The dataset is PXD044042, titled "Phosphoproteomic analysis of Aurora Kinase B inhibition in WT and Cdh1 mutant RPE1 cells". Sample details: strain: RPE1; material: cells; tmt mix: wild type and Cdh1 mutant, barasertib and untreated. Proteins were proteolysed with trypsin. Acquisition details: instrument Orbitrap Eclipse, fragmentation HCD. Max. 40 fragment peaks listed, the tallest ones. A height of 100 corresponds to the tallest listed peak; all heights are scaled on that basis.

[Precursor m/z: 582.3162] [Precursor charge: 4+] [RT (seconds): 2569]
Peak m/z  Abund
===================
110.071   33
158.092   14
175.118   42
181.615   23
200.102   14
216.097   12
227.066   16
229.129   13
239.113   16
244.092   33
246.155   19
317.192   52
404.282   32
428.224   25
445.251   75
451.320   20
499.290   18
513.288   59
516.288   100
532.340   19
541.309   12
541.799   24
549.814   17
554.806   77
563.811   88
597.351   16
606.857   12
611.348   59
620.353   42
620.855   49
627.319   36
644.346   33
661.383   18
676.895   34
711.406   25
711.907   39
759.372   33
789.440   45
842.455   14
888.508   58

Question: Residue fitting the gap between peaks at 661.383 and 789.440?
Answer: The distance between the peaks is 128.057, which fits the residue mass of glutamine (Q), 128.059.

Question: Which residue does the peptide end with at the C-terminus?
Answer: Arginine (R)

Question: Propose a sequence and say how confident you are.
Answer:
  [+304.2071]-VQEQVHTLLSQDQAQAAR (0.99)

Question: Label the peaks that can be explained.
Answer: 175.118 (y1); 246.155 (y2); 317.192 (y3); 445.251 (y4); 516.288 (y5); 644.346 (y6); 759.372 (y7); 404.282 (b1); 532.340 (b2); 661.383 (b3); 789.440 (b4); 888.508 (b5); 513.288 (b6^2); 563.811 (b7^2); 620.353 (b8^2); 676.895 (b9^2); 158.092 (y1-NH3); 229.129 (y2-NH3); 428.224 (y4-NH3); 627.319 (y6-NH3); 554.806 (b7-H2O^2); 611.348 (b8-H2O^2); 711.406 (b10-H2O^2); 200.102 (int(QA)); 216.097 (int(SQ)); 239.113 (int(HT)); 244.092 (int(QD)); 110.071 (imm. H); 620.855 (b8^2 13C); 711.907 (b10-H2O^2 13C)

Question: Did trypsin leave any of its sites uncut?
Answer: The peptide contains none.

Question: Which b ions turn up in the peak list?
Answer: b1, b2, b3, b4, b5, b6, b7, b8 and b9.

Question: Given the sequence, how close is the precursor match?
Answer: m/z calculated: 582.3163. Resulting error: -0.2 ppm.

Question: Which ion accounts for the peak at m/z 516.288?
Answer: m/z 516.288 = y5; the last 5 residues (AQAAR), charge 1+.